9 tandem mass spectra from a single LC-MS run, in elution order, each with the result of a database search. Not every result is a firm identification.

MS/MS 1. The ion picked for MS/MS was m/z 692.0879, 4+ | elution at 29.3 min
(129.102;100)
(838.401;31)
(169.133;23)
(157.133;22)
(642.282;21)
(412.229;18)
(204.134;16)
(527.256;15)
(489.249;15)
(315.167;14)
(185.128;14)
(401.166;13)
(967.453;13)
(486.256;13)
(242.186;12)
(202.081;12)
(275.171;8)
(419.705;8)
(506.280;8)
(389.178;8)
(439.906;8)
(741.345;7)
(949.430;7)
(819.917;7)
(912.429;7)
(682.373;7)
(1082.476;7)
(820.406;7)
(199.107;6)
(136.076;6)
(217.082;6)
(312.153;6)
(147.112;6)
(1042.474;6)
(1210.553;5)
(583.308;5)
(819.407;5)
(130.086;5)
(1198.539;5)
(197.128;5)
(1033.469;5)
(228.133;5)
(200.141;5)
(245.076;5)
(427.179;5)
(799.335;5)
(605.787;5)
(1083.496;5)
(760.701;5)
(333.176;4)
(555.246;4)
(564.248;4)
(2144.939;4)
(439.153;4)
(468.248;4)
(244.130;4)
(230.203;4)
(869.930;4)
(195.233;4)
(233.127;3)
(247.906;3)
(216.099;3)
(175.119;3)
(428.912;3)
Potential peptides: {"LKDEPVDDNTSNILKDEPVDDHAGK with an M+1 precursor": 0.90, "LKDEPVDDN(deam)TSNILKDEPVDDHAGK": 0.05}
The extra dalton could be deamidation or an isotope peak.
Assignments for the leading candidate: 129.10 -> y1-H2O+; 130.09 -> y1-NH3+; 147.11 -> y1+; 169.13 -> PV-CO internal; 197.13 -> PV internal; 200.14 -> NI-CO internal; 202.08 -> SN internal; 204.13 -> y2+; 216.10 -> NT internal; 217.08 -> DE-CO internal; 228.13 -> NI internal; 242.19 -> b2+; 244.13 -> KD internal; 245.08 -> DE internal; 275.17 -> y3+; 312.15 -> PVD internal; 315.17 -> SNI internal; 333.18 -> b6-NH3++; 412.23 -> y4+; 419.71 -> y8++; 427.18 -> PVDD internal; 439.15 -> DDHA internal; 468.25 -> b4-H2O+; 486.26 -> b4+; 527.26 -> y5+; 583.31 -> b5+; 605.79 -> y11++; 642.28 -> y6+; 682.37 -> b6+; 741.35 -> y7+; 819.41 -> y15++; 838.40 -> y8+; 869.93 -> y16++; 912.43 -> b8+; 949.43 -> y9-H2O+; 967.45 -> y9+; 1033.47 -> y19-NH3++; 1082.48 -> y10+; 1210.55 -> y11+

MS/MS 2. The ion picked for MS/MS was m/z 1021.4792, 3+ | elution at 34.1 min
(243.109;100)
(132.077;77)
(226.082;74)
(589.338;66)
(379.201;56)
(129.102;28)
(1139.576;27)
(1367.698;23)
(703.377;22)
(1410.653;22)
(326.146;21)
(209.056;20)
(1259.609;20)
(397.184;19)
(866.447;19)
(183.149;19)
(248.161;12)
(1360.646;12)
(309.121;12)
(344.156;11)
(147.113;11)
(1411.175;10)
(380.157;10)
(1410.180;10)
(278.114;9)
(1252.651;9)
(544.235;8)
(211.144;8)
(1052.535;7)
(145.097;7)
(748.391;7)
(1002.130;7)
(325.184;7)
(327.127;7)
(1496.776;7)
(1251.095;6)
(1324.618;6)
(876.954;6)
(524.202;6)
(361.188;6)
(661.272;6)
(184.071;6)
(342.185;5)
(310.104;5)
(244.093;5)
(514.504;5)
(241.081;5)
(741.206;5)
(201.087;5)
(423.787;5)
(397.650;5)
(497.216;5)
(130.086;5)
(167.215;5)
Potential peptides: {"NQTAETEEYN(deam)EKEKDISSVYNPIMTK": 0.50, "NQTAETEEYNEKEKDISSVYNPIMTK with an M+1 precursor": 0.40}
The extra dalton could be deamidation or an isotope peak.
Assignments for the leading candidate: 129.10 -> y1-H2O+; 130.09 -> y1-NH3+; 147.11 -> y1+; 183.15 -> PI-CO internal; 201.09 -> AE internal; 211.14 -> PI internal; 226.08 -> b2-NH3+; 243.11 -> b2+; 248.16 -> y2+; 278.11 -> YN internal; 325.18 -> NPI internal; 326.15 -> b3-H2O+; 327.13 -> b3-NH3+; 342.19 -> PIM internal; 344.16 -> b3+; 361.19 -> y3-H2O+; 379.20 -> y3+; 397.18 -> b4-H2O+; 544.24 -> b5+; 589.34 -> y5+; 703.38 -> y6+; 748.39 -> y13++; 866.45 -> y7+; 876.95 -> y15++; 1052.54 -> y9+; 1139.58 -> y10+; 1251.10 -> y21-H2O++; 1252.65 -> y11+; 1324.62 -> y22++; 1367.70 -> y12+; 1410.65 -> y24++

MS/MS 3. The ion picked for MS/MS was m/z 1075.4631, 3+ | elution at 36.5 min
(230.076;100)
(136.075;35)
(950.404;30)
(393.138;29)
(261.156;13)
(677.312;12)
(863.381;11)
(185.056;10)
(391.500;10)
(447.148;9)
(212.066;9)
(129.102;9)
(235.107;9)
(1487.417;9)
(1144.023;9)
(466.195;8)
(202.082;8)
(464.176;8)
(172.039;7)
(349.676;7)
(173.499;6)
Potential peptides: {"DNYASEQEYFDRGEQLNDVSADNNTSNK with an M+1 precursor": 0.90}
Assignments: 129.10 -> y1-H2O+; 136.08 -> imm(Y); 202.08 -> a2+; 212.07 -> b2-H2O+; 230.08 -> b2+; 235.11 -> YA internal; 261.16 -> y2+; 393.14 -> b3+; 447.15 -> b4-NH3+; 464.18 -> b4+; 677.31 -> y6+; 863.38 -> y8+; 950.40 -> y9+; 1144.02 -> y20++

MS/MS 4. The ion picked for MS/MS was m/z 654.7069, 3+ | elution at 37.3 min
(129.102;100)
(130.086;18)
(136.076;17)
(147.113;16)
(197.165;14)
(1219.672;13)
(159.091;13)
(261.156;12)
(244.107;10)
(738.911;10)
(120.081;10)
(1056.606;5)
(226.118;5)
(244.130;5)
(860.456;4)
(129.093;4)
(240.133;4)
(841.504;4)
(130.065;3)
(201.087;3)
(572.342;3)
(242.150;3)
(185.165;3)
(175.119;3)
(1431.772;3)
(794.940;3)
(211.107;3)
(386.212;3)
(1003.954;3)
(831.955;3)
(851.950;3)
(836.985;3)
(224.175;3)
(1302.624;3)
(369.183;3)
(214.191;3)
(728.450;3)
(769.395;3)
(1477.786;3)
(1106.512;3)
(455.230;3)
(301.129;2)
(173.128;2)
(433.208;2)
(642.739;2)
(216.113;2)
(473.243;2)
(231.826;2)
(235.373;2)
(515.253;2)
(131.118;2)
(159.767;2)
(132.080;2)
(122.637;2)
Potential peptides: {"KIGWGSIYNTLRPTINK with an M+1 precursor": 0.99}
Assignments: 129.10 -> y1-H2O+; 130.09 -> y1-NH3+; 136.08 -> imm(Y); 147.11 -> y1+; 159.09 -> imm(W); 214.19 -> a2+; 224.18 -> b2-H2O+; 244.13 -> y2-NH3+; 261.16 -> y2+; 301.13 -> GWG internal; 572.34 -> y5+; 728.45 -> y6+; 738.91 -> y13++; 831.96 -> y14++; 851.95 -> y15-NH3++; 860.46 -> y15++; 1056.61 -> y9+; 1219.67 -> y10+

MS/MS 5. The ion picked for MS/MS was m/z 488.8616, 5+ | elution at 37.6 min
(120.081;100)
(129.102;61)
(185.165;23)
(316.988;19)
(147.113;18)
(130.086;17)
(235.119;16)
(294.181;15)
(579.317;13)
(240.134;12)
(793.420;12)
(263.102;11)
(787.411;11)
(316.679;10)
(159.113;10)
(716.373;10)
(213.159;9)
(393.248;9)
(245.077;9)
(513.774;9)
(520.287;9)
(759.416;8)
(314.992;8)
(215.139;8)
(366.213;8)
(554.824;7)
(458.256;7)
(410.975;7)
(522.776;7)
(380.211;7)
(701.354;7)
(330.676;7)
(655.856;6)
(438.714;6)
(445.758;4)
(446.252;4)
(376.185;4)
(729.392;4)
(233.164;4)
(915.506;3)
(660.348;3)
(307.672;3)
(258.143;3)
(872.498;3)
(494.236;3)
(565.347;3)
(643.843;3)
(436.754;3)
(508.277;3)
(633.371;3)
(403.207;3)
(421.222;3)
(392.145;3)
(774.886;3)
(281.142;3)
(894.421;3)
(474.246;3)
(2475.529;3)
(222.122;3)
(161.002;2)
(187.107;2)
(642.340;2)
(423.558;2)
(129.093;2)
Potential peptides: {"EKPHSVVLFDELEKAHADVFK with an M+2 precursor": 0.99}
Assignments: 120.08 -> imm(F); 129.10 -> y1-H2O+; 130.09 -> y1-NH3+; 147.11 -> y1+; 159.11 -> SV-CO internal; 185.17 -> VL-CO internal; 187.11 -> SV internal; 213.16 -> VL internal; 235.12 -> PH internal; 240.13 -> b2-H2O+; 245.08 -> DE internal; 258.14 -> b2+; 263.10 -> FD internal; 281.14 -> b5-H2O++; 294.18 -> y2+; 330.68 -> b6-H2O++; 376.19 -> LFD internal; 380.21 -> b7-H2O++; 392.15 -> FDE internal; 393.25 -> y3+; 421.22 -> PHSV internal; 436.75 -> b8-H2O++; 445.76 -> b8++; 458.26 -> y8++; 474.25 -> b4-H2O+; 508.28 -> y4+; 513.77 -> y9-H2O++; 520.29 -> PHSVV internal; 522.78 -> y9++; 579.32 -> y5+; 633.37 -> PHSVVL internal; 643.84 -> y11++; 660.35 -> b6-H2O+; 701.35 -> y12++; 716.37 -> y6+; 759.42 -> b7-H2O+; 774.89 -> y13++; 787.41 -> y7+; 872.50 -> b8-H2O+; 915.51 -> y8+

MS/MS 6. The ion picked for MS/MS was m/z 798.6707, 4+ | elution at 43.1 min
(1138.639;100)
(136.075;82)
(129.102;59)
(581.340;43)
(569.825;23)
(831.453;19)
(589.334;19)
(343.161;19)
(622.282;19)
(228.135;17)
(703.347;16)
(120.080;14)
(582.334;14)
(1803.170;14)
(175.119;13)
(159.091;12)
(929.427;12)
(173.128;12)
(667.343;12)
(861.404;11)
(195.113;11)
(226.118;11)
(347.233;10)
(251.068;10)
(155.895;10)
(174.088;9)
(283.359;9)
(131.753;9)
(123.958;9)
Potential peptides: {"LNDLKELTQNYVYSNKEPPIELQNSLK with an M+1 precursor": 0.50, "LNDLKELTQN(deam)YVYSNKEPPIELQNSLK": 0.05}
The extra dalton could be deamidation or an isotope peak.
Assignments for the leading candidate: 129.10 -> y1-H2O+; 136.08 -> imm(Y); 195.11 -> PP internal; 228.14 -> b2+; 343.16 -> b3+; 347.23 -> y3+; 569.83 -> y10++; 589.33 -> y5+; 831.45 -> y7+; 1138.64 -> y10+

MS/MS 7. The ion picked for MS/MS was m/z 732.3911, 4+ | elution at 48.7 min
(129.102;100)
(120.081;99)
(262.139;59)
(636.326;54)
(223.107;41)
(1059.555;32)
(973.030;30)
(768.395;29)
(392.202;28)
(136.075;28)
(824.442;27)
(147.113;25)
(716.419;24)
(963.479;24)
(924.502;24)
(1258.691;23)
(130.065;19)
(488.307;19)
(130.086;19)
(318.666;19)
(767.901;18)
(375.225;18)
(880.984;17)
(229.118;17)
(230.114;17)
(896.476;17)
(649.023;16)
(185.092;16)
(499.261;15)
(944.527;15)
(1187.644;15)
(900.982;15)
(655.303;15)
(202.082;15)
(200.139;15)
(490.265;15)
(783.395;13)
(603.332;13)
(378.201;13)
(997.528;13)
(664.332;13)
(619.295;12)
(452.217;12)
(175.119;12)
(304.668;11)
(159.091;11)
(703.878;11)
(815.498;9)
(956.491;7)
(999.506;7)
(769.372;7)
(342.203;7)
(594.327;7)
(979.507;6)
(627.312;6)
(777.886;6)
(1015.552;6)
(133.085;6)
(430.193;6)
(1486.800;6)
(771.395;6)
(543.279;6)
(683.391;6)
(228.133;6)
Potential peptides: {"KPWSHFLTQSNIDIAKDEVIDLIDK with an M+1 precursor": 0.99}
Assignments: 120.08 -> imm(F); 129.10 -> y1-H2O+; 130.09 -> y1-NH3+; 147.11 -> y1+; 159.09 -> imm(W); 200.14 -> AK internal; 202.08 -> SN internal; 228.13 -> NI internal; 229.12 -> ID internal; 230.11 -> TQ internal; 262.14 -> y2+; 318.67 -> b5++; 342.20 -> IDI internal; 375.23 -> y3+; 392.20 -> b6++; 430.19 -> SNID internal; 488.31 -> y4+; 490.27 -> b8-H2O++; 499.26 -> b4+; 594.33 -> y10++; 603.33 -> y5+; 619.30 -> b5-NH3+; 636.33 -> b5+; 716.42 -> y6+; 769.37 -> b13-NH3++; 777.89 -> b13++; 783.40 -> b6+; 815.50 -> y7+; 896.48 -> b7+; 900.98 -> y16++; 944.53 -> y8+; 956.49 -> y17-NH3++; 979.51 -> b8-H2O+; 997.53 -> b8+; 1059.56 -> y9+; 1187.64 -> y10+; 1258.69 -> y11+; 1486.80 -> y13+

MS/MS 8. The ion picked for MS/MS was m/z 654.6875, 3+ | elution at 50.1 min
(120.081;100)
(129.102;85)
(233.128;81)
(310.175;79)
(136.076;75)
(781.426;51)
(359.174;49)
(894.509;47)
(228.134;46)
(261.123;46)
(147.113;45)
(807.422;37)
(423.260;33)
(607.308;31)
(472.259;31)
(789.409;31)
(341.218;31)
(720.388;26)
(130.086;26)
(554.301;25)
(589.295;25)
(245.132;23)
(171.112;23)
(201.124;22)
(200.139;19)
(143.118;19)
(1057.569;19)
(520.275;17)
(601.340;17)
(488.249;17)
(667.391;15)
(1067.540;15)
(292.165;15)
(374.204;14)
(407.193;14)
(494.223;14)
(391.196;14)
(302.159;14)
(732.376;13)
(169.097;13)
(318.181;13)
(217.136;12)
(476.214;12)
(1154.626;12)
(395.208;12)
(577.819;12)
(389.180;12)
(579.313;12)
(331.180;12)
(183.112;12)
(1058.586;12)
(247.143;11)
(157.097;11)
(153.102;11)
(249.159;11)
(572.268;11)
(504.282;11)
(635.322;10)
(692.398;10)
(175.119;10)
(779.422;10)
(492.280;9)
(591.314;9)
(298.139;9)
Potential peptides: {"KYDISLSPYINLMIYK with an M+1 precursor": 0.99}
Assignments: 129.10 -> y1-H2O+; 130.09 -> y1-NH3+; 136.08 -> imm(Y); 147.11 -> y1+; 183.11 -> IS-H2O internal; 200.14 -> IN-CO internal; 201.12 -> IS internal; 217.14 -> LM-CO internal; 228.13 -> IN internal; 233.13 -> PY-CO internal; 245.13 -> LM internal; 261.12 -> PY internal; 292.17 -> b2+; 310.18 -> y2+; 341.22 -> INL internal; 359.17 -> NLM internal; 374.20 -> PYI internal; 389.18 -> b3-H2O+; 391.20 -> YIN internal; 395.21 -> b7-H2O++; 407.19 -> b3+; 423.26 -> y3+; 472.26 -> INLM internal; 488.25 -> PYIN internal; 492.28 -> a4+; 504.28 -> YINL internal; 520.28 -> b4+; 554.30 -> y4+; 577.82 -> y9++; 579.31 -> a5+; 589.30 -> b5-H2O+; 607.31 -> b5+; 692.40 -> a6+; 720.39 -> b6+; 732.38 -> PYINLM internal; 781.43 -> y6+; 789.41 -> b7-H2O+; 807.42 -> b7+; 894.51 -> y7+; 1057.57 -> y8+; 1067.54 -> b9+; 1154.63 -> y9+

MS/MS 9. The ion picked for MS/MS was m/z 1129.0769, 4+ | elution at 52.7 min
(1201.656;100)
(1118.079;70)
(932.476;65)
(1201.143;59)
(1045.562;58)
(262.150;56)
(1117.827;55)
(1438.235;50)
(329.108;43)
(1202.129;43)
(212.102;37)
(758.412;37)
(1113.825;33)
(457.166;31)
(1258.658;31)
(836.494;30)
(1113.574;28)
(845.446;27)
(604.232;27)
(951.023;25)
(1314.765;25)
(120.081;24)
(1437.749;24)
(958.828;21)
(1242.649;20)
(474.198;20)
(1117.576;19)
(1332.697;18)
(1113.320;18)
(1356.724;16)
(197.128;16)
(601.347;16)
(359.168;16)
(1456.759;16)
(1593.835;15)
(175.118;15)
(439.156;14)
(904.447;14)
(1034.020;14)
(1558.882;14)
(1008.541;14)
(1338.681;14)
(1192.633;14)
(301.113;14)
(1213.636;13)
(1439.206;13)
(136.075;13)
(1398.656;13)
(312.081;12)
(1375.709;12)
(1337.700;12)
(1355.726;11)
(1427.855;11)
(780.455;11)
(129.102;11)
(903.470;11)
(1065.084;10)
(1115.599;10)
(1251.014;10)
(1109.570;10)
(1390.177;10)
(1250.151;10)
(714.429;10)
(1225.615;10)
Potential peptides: not identified

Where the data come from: Biological source: Plasmodium falciparum 3D7. Sample details: material: infected red blood cells, mid-trophozoite stage; genotype: PTP7-GFP endogenous tag; treatment: GFP-Trap pull-down of PTP7-GFP; time: mid-trophozoite stage; medium: RPMI 1640 with human serum and AlbuMAX II, human red blood cells; extract: co-immunoprecipitation eluate (GFP-Trap). Protein cleavage by trypsin. MS instrument: Q Exactive HF.